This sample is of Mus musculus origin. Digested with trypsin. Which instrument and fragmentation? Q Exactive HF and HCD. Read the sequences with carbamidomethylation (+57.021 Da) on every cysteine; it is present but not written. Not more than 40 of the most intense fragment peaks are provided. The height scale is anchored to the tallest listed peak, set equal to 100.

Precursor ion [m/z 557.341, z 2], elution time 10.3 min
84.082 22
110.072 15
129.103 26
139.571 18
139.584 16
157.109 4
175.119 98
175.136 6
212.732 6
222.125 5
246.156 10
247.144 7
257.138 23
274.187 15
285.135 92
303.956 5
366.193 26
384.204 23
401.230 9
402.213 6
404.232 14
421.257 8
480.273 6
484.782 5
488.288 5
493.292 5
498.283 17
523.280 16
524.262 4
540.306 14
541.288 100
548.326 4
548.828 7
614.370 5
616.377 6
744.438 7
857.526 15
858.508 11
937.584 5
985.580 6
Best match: KQIQKLEAR, about even or KQLQKLEAR, about even
Mass alone cannot separate the I and L versions.
Observed mass: 1112.667 Da
Fragment annotation under the best match: 175.119 -> y1+ +R, 246.156 -> y2+ +A, 488.288 -> y4+ +LE, 616.377 -> y5+ +K, 744.438 -> y6+ +Q, 857.526 -> y7+ +I, 985.580 -> y8+ +Q, 493.292 -> y8++, 157.109 -> y1-H2O+, 484.782 -> y8-NH3++, 548.828 -> prec-NH3++, 84.082 -> imm(K-NH3)